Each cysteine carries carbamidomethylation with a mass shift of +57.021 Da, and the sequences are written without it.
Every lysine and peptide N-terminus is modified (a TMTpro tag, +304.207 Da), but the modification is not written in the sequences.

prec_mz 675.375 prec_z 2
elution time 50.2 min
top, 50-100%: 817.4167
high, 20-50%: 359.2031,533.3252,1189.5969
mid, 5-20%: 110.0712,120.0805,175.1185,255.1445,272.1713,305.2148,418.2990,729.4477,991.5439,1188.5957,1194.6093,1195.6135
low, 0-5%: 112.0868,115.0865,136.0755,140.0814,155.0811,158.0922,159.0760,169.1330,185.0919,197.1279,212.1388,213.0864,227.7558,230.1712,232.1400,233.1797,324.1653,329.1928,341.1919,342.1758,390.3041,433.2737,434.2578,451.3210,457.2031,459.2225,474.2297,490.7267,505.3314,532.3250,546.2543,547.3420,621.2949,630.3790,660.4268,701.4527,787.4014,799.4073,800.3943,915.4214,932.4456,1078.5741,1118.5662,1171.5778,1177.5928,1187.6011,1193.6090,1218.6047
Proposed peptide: LDPVFDSPR [confident, 99%]
Modified residues: only the fixed ones; Elemental formula: C55[13C]7H97N13[15N]2O18; Theoretical neutral mass: 1348.7312 Da; Explained intensity: 71%; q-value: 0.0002; Taxon: Homo sapiens; Measured neutral mass: 1348.735 Da
Matched peaks: 112.0868 Imm-R-NH3; 120.0805 Imm-F; 158.0922 y1-NH3; 169.1330 int PV-CO; 175.1185 y1; 185.0919 int SP; 197.1279 int PV; 213.0864 int DP; 255.1445 y2-NH3; 272.1713 y2; 305.2148 whole tag; 341.1919 y3-H2O; 342.1758 y3-NH3; 359.2031 y3; 390.3041 a1; 418.2990 b1; 457.2031 y4-NH3; 459.2225 int DPVF; 474.2297 y4; 505.3314 a2; 533.3252 b2; 546.2543 int PVFDS; 621.2949 y5; 630.3790 b3; 701.4527 a4; 729.4477 b4; 799.4073 y7-H2O; 800.3943 y7-NH3; 817.4167 y7; 915.4214 y8-NH3; 932.4456 y8; 991.5439 b6; 1078.5741 b7

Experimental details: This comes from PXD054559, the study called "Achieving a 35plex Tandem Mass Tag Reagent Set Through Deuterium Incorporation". The sample is from Homo sapiens. Sample details: material: cells. The proteins had been digested by trypsin. Acquired with HCD fragmentation.